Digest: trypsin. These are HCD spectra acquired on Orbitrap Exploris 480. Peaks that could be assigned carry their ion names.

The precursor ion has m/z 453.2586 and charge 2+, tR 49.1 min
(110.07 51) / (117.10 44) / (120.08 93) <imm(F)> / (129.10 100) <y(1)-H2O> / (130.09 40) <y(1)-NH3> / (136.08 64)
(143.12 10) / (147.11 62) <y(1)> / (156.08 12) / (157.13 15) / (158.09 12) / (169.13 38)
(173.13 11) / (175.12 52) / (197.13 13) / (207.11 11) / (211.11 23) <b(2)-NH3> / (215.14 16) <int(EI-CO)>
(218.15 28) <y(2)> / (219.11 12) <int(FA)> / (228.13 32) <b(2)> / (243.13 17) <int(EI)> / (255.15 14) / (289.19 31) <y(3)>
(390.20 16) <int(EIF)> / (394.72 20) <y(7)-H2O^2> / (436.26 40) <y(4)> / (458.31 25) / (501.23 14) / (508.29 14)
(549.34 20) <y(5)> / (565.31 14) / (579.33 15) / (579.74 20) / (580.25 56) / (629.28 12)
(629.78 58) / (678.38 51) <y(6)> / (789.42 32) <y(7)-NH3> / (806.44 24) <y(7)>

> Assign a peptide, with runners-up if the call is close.
VQEIFAAK
ID confidence: almost certain

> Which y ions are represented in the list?
y1, y2, y3, y4, y5, y6 and y7.

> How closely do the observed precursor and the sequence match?
A theoretical m/z of 453.2582 puts the error at +0.9 ppm.

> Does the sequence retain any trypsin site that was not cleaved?
No site was missed.

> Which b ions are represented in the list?
b2.